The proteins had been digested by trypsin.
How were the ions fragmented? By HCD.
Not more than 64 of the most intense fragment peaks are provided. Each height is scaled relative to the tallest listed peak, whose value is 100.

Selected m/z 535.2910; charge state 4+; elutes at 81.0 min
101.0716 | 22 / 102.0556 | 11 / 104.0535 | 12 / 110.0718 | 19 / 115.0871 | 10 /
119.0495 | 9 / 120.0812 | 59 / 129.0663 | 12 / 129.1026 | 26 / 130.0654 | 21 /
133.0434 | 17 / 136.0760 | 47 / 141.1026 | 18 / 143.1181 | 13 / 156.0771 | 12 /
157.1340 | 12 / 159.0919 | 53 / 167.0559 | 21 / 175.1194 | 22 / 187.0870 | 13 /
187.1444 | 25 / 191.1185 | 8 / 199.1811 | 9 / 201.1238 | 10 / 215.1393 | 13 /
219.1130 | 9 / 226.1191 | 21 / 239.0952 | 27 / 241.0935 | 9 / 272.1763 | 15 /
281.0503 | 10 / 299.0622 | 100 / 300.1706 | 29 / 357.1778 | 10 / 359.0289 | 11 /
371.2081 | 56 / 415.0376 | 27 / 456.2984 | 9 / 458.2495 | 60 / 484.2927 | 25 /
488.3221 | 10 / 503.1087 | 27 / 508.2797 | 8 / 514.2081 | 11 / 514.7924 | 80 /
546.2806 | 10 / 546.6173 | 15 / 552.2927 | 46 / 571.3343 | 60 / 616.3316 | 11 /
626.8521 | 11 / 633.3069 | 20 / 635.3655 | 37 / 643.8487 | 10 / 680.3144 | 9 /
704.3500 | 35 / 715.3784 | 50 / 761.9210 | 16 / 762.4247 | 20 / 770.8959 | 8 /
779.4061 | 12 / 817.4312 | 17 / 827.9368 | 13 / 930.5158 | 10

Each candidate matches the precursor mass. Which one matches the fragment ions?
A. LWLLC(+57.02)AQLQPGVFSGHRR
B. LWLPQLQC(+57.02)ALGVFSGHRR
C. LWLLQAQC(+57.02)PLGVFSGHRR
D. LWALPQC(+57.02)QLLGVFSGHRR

D, namely LWALPQC(+57.02)QLLGVFSGHRR.

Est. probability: 0.99
Assigned peaks: 175.1194: y1, 458.2495: y8^2, 514.7924: y9^2, 571.3343: y10^2, 635.3655: y11^2, 715.3784: y12^2, 779.4061: y13^2, 827.9368: y14^2, 552.2927: y14^3, 300.1706: b2, 371.2081: b3, 484.2927: b4, 508.2797: y4-NH3, 626.8521: y11-NH3^2, 770.8959: y13-NH3^2, 272.1763: a2, 456.2984: a4, 226.1191: internal PQ, 514.2081: internal PQC(+57.02)Q, 101.0716: imm. Q, 110.0718: imm. H, 120.0812: imm. F, 133.0434: imm. C(cam), 159.0919: imm. W